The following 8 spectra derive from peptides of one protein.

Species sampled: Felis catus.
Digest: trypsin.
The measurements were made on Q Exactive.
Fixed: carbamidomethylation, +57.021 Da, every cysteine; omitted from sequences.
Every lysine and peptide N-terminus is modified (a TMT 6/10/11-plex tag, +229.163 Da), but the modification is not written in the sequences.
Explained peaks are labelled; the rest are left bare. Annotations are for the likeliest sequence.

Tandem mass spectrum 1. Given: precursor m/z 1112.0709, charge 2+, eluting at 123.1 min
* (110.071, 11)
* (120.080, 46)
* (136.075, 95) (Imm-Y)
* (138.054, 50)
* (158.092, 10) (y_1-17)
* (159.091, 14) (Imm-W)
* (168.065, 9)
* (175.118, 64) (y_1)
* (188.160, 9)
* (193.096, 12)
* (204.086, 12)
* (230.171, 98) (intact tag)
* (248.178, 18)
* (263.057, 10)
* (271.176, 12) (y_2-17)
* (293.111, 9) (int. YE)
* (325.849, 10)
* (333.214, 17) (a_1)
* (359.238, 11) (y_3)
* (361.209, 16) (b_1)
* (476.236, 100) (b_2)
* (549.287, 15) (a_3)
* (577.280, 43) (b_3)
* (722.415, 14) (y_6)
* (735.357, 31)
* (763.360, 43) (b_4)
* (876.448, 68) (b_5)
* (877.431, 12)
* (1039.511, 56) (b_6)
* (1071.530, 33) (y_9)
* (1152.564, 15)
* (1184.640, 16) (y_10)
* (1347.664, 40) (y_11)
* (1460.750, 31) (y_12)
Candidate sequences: {"MDTWLYLGYEYVTALR": "firm, 99%"}

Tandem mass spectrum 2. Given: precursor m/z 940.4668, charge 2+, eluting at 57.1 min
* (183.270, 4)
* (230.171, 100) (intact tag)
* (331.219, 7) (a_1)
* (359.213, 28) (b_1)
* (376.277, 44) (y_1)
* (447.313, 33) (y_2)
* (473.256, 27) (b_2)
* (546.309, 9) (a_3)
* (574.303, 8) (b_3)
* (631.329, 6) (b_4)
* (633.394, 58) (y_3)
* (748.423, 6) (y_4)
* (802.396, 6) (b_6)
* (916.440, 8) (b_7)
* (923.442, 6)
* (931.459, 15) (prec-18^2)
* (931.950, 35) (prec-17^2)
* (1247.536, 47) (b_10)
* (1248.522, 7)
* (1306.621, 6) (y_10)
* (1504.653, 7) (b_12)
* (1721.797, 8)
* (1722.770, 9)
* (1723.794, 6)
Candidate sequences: {"ENTGGNNSEDWAK": "firm, 99%"}

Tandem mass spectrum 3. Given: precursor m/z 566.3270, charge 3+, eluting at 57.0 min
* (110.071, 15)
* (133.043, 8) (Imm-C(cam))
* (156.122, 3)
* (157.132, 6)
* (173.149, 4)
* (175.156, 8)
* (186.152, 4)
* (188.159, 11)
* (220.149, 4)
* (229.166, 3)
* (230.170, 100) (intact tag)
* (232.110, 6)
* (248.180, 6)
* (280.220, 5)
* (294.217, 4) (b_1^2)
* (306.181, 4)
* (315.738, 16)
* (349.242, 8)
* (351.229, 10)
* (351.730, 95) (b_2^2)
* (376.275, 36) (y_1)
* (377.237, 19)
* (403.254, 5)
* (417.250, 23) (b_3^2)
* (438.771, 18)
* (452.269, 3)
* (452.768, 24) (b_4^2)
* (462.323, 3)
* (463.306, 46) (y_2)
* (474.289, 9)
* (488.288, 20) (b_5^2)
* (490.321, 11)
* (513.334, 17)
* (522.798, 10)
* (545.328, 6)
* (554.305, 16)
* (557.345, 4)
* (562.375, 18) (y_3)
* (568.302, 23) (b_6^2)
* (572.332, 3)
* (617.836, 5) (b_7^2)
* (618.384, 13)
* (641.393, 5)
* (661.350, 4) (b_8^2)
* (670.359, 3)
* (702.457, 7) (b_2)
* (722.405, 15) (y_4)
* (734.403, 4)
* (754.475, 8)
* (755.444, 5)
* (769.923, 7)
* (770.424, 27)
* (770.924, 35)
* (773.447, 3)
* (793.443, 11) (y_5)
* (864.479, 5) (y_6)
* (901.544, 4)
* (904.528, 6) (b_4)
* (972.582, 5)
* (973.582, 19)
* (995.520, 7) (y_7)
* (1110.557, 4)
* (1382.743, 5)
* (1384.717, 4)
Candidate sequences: {"KDMAACVSK": "firm, 99%"}

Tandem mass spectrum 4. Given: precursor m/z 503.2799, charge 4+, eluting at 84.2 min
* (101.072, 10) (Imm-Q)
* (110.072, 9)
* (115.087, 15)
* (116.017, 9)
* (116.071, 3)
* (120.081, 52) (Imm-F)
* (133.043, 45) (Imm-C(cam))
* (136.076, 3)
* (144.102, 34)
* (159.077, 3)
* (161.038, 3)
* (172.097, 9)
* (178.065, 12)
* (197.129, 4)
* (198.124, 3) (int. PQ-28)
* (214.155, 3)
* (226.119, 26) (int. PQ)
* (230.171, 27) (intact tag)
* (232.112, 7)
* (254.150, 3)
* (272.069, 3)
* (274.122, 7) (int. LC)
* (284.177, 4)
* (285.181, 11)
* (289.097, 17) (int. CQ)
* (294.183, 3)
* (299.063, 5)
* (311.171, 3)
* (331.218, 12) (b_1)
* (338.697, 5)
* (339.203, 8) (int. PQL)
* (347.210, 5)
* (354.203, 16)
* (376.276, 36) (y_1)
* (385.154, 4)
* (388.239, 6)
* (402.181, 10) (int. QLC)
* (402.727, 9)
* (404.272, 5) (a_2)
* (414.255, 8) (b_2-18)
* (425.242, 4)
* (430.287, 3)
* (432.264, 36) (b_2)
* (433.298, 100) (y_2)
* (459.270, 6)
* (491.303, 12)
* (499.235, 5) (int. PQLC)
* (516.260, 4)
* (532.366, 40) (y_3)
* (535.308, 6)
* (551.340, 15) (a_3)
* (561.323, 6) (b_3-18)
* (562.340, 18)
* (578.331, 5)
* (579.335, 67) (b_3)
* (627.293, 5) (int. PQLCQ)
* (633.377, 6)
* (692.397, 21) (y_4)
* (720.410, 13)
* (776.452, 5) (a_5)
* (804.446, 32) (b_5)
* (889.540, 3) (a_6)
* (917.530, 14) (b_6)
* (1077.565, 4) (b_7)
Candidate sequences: {"TTFPQLCQLCVGK": "firm, 99%"}

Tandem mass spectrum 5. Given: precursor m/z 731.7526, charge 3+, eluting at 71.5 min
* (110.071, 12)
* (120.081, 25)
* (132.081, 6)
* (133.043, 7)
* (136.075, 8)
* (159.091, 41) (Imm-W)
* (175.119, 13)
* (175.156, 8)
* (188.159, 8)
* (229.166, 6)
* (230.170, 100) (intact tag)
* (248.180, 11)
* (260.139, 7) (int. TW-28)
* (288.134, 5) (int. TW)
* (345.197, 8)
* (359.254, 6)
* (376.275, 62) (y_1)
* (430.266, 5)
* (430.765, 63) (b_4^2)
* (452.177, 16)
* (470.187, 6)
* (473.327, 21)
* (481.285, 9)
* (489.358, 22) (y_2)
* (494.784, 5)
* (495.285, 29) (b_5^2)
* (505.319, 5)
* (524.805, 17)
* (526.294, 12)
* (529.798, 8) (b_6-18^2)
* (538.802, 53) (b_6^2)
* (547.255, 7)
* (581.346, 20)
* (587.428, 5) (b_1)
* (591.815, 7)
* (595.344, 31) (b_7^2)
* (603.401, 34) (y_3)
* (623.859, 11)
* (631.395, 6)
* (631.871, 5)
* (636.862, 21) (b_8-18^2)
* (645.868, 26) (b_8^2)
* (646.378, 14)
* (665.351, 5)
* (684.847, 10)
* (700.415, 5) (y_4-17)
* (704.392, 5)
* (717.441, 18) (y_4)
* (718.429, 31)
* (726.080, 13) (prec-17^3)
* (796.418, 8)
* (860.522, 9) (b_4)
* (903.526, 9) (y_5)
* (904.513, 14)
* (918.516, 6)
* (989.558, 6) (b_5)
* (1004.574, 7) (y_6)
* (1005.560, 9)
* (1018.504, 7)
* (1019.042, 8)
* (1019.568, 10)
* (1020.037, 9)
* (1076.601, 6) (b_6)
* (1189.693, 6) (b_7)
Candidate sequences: {"KSADESLTWNNLK": "firm, 99%"}

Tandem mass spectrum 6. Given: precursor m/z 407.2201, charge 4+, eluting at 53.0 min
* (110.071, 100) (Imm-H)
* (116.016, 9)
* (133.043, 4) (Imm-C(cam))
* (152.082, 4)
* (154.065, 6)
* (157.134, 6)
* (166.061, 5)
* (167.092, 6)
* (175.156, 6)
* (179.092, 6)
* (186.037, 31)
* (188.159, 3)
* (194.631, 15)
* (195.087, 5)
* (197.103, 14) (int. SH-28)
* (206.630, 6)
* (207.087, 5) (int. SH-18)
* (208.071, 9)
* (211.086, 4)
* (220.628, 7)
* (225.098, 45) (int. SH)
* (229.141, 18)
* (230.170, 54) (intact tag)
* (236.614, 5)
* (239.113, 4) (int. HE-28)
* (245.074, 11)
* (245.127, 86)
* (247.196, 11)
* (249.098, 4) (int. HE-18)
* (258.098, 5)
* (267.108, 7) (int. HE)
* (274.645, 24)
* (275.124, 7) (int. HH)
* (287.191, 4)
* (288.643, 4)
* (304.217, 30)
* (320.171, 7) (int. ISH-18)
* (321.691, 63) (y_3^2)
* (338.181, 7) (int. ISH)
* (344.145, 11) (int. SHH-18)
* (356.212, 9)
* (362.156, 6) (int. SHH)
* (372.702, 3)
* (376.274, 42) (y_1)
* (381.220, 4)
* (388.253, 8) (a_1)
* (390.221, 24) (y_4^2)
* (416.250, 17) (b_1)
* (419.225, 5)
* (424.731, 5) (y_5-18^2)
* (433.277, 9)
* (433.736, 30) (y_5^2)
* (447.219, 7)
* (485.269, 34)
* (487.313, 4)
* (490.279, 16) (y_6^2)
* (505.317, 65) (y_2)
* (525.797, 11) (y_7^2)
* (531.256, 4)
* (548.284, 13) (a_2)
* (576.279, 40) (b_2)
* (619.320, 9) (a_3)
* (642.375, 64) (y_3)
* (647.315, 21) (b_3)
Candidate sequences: {"WCAISHHEK": "firm, 99%"}

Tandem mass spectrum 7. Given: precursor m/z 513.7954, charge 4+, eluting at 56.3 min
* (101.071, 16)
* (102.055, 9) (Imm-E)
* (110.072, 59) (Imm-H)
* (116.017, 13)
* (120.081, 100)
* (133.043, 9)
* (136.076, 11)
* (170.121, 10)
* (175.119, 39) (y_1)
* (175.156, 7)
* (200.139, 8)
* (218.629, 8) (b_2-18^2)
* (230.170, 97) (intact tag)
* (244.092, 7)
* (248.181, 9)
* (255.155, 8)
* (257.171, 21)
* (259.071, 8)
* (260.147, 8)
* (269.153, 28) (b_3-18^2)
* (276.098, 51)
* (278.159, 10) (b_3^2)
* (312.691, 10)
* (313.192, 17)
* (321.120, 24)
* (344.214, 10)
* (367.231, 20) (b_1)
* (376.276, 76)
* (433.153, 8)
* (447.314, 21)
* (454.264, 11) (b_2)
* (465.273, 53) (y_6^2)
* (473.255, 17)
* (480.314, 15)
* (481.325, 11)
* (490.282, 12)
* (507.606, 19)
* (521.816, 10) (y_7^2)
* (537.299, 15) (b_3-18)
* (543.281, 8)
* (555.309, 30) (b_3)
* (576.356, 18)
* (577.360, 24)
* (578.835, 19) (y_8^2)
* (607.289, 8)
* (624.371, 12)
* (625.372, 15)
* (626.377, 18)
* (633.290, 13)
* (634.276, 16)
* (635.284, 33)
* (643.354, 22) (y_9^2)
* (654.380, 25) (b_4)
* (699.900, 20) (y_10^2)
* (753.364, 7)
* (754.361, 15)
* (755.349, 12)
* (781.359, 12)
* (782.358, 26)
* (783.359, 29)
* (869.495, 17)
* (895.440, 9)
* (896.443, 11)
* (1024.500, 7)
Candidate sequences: {"HSTVLENLPNKADR": "firm, 99%"}

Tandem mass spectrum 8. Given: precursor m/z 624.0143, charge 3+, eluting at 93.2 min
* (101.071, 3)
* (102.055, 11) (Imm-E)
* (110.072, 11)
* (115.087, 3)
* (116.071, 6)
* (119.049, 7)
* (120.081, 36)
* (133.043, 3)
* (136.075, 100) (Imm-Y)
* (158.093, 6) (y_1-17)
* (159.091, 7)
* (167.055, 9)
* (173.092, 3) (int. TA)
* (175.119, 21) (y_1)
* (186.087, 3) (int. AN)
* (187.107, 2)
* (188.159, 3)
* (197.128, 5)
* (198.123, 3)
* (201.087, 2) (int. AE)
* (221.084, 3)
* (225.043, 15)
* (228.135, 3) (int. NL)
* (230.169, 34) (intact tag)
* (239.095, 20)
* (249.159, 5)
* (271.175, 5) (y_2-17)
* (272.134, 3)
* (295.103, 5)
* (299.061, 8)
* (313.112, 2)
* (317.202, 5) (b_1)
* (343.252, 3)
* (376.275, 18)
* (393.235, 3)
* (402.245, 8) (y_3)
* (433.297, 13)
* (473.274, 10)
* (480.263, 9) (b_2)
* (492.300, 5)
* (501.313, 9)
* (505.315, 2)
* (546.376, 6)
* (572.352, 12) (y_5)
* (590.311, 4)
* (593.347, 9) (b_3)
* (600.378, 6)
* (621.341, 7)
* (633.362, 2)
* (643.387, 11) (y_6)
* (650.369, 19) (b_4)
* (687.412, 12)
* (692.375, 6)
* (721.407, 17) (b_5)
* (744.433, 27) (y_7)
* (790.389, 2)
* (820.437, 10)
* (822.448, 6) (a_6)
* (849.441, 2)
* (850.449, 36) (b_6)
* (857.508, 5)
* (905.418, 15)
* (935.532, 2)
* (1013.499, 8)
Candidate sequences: {"SYLGAEYITAVANLR": "firm, 99%"}
Looks chimeric with: LSCAEDYLSVVLNR, charge 3, m/z 623.33; its peaks: y_4 501.31, b_3 590.31, y_5 600.38, y_6 687.41, b_5 790.39, b_6 905.42

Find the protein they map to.
Serotransferrin (TF, A0ABI7XZV6).

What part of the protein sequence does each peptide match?
TTFPQLCQLCVGK (184-196), HSTVLENLPNKADR (231-244), MDTWLYLGYEYVTALR (333-348), WCAISHHEK (368-376), KSADESLTWNNLK (459-471), ENTGGNNSEDWAK (569-581), KDMAACVSK (620-628), SYLGAEYITAVANLR (678-692).

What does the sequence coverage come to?
102 of its 708 residues (14%).